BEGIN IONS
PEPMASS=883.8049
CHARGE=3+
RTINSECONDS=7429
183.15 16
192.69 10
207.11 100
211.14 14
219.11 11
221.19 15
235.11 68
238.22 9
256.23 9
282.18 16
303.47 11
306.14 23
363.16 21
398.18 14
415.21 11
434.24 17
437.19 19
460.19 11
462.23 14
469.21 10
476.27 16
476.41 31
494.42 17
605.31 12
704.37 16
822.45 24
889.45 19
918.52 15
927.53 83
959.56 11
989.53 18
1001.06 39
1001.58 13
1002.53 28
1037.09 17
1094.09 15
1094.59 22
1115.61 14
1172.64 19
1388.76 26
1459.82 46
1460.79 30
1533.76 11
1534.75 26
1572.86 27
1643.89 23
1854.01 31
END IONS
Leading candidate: unassigned
Measured neutral mass: 2648.393 Da

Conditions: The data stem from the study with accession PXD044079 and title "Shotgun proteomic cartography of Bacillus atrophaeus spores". Organism(s): Bacillus atrophaeus ATCC 9372. For digestion, trypsin was used. Spectrometer: Q Exactive HF.